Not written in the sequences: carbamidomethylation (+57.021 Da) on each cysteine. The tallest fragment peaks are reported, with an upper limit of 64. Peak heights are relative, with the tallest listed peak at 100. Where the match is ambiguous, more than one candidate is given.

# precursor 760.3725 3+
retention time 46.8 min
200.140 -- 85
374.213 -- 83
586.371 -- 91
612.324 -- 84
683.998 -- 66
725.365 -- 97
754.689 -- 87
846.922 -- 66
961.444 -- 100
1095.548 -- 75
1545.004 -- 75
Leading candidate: SAAKNDNEPEKDEHQVLAQR (0.90)
Theoretical neutral mass: 2278.0938 Da
Precursor error: +0.8 ppm
Share of listed intensity explained: 92%
Cleavages seen: 8 of 19
Precursor neutral mass: 2278.096 Da
Labelled peaks:
| m/z | ion |
|---|---|
| 200.14 | internal AK |
| 374.21 | y3 |
| 586.37 | y5 |
| 612.32 | y10^2 |
| 684.00 | y17^3 |
| 725.37 | y12^2 |
| 754.69 | parent-17^3 |
| 846.92 | y14^2 |
| 961.44 | y16^2 |
| 1095.55 | y9 |

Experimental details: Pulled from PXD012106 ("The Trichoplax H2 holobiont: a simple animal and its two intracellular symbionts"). Derived from Trichoplax sp. H2. Experimental condition: material: whole animals. Digestion protease: trypsin. The instrument was Q Exactive, and the fragmentation method was HCD.